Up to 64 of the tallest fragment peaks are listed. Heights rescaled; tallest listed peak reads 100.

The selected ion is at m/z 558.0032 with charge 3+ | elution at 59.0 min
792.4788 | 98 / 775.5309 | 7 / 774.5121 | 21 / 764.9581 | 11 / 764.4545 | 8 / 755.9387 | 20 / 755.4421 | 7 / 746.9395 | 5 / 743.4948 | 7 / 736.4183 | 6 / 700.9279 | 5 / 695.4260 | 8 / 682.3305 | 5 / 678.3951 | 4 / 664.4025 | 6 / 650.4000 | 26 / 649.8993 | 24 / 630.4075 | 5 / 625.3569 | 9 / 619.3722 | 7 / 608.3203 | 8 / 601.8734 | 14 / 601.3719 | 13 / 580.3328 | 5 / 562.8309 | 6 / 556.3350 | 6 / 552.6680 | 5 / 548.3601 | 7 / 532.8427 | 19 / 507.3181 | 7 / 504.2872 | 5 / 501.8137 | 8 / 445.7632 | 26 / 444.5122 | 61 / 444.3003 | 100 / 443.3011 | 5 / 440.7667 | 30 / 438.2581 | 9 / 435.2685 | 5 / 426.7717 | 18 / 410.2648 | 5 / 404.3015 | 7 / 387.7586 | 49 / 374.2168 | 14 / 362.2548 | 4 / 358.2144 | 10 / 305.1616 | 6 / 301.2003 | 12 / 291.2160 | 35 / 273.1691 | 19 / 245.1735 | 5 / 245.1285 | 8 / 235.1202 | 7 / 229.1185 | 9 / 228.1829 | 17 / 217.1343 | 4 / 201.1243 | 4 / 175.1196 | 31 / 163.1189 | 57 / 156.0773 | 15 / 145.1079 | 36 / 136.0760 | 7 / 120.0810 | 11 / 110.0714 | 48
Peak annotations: imm(H) (110.0714), imm(F) (120.0810), y1 (175.1196), a1 (245.1735), b1 (273.1691), y2-NH3 (305.1616), internal PFL (358.2144), b2 (374.2168), y3 (435.2685), b5²⁺ (440.7667), internal PHK(itraq4) (507.3181), y7²⁺ (532.8427), y4 (548.3601), b7²⁺ (562.8309), y8²⁺ (601.3719), y8²⁺ M+1 (601.8734), b8²⁺ (619.3722), internal K(itraq4)PFL (630.4075), y9²⁺ (649.8993), y9²⁺ M+1 (650.4000), y5-NH3 (678.3951), y5 (695.4260), y6 (792.4788)
Sequences that fit: {"(itraq4)-QTPHK(itraq4)PFLLFR": 0.99}
Modified residues: an iTRAQ 4-plex tag on the N-terminus and an iTRAQ 4-plex tag on K5; Molecular formula: C75[13C]6H126N20[15N]2O16; Theoretical neutral mass: 1670.9864 Da; Precursor mass error: +0.8 ppm; Matched intensity: 39%; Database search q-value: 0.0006; From protein: Long-chain fatty acid transport protein 2 (SLC27A2, O14975); Protein positions: 65-75; Protein's organism: Homo sapiens; Stretches of unproven order: L9-F10

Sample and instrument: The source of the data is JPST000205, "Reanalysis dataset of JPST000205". Biological source: Homo sapiens. Conditions of this sample: strain: HCT116; material: cells; health: colorectal cancer; itraq mix: metastatic clone (116, 117) vs non-metastatic parent clone (114, 115). For digestion, trypsin was used. Spectra were acquired on LTQ Orbitrap Velos.